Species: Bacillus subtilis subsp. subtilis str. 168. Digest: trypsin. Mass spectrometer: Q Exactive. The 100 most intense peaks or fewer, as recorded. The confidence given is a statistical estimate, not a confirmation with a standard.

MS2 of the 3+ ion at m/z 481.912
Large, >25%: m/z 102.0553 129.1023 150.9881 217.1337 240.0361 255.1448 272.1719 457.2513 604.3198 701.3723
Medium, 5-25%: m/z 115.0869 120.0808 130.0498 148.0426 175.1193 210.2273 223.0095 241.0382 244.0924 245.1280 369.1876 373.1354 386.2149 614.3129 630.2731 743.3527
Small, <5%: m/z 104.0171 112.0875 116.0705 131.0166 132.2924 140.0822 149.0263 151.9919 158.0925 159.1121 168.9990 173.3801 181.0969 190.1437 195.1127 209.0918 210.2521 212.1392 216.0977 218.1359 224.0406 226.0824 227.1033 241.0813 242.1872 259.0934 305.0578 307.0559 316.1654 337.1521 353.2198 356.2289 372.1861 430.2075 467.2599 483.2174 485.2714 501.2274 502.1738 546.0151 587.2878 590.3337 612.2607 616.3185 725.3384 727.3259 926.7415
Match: IKNEEEPFANPR (98%)
Formula: C63H98N18O21 | Share of listed intensity explained: 71% | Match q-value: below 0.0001 | Source protein: DNA ligase (ligA, O31498) | Residues: 186-197 | Taxon: Bacillus subtilis | Precursor neutral mass: 1442.714 Da | Order taken from the database: I1-K2
What each peak is: [(102.0553, "Imm-E"), (112.0875, "Imm-R-NH3"), (120.0808, "Imm-F"), (158.0925, "y1-NH3"), (175.1193, "y1"), (209.0918, "EP-H2O internal"), (216.0977, "NE-CO internal"), (217.1337, "PF-CO internal"), (218.1359, "PF-CO internal iso1"), (226.0824, "NE-H2O internal"), (227.1033, "EP internal"), (241.0813, "EE-H2O internal"), (242.1872, "b2"), (244.0924, "NE internal"), (245.1280, "PF internal"), (255.1448, "y2-NH3"), (259.0934, "EE internal"), (272.1719, "y2"), (316.1654, "PFA internal"), (356.2289, "b3"), (369.1876, "y3-NH3"), (372.1861, "b6(2+)"), (373.1354, "NEE internal"), (386.2149, "y3"), (430.2075, "PFAN internal"), (457.2513, "y4"), (467.2599, "b4-H2O"), (485.2714, "b4"), (501.2274, "KNEE internal"), (502.1738, "NEEE internal"), (587.2878, "y5-NH3"), (604.3198, "y5"), (614.3129, "b5"), (701.3723, "y6"), (743.3527, "b6")]